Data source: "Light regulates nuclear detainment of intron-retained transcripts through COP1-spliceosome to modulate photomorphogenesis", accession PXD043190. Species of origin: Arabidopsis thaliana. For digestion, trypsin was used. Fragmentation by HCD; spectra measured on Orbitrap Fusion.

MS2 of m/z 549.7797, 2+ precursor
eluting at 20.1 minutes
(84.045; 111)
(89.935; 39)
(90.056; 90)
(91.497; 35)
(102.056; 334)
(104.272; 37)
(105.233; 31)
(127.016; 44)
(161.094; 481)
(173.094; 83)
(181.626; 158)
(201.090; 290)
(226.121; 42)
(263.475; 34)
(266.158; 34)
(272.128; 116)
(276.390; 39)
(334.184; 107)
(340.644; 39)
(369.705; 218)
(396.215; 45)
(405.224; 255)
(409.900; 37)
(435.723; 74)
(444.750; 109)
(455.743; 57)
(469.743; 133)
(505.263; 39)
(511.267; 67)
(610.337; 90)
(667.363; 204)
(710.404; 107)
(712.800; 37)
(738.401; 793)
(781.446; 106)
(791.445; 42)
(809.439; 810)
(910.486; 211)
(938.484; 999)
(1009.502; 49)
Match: RPQEVGAAEAA [99%]
Error: -1.5 ppm | Explained intensity: 87% | Backbone bonds with an ion: 7 of 10 | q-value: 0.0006 | Precursor neutral mass: 1097.545 Da | Specificity: one end was not made by the enzyme | Residues the ladder does not order: R1-E4
Fragment matches:
(84.045; 111) = immonium E-H2O
(89.935; 39) = unassigned
(90.056; 90) = y1
(91.497; 35) = unassigned
(102.056; 334) = immonium E
(104.272; 37) = unassigned
(105.233; 31) = unassigned
(127.016; 44) = unassigned
(161.094; 481) = y2
(173.094; 83) = int AE-CO
(181.626; 158) = unassigned
(201.090; 290) = int AE
(226.121; 42) = int PQ
(263.475; 34) = unassigned
(266.158; 34) = unassigned
(272.128; 116) = y3-H2O
(276.390; 39) = unassigned
(334.184; 107) = b6 2+
(340.644; 39) = unassigned
(369.705; 218) = b7 2+
(396.215; 45) = b8-H2O 2+
(405.224; 255) = b8 2+
(409.900; 37) = unassigned
(435.723; 74) = unassigned
(444.750; 109) = unassigned
(455.743; 57) = unassigned
(469.743; 133) = b9 2+
(505.263; 39) = b10 2+
(511.267; 67) = b4
(610.337; 90) = b5
(667.363; 204) = b6
(710.404; 107) = a7
(712.800; 37) = unassigned
(738.401; 793) = b7
(781.446; 106) = a8
(791.445; 42) = unassigned
(809.439; 810) = b8
(910.486; 211) = a9
(938.484; 999) = b9
(1009.502; 49) = b10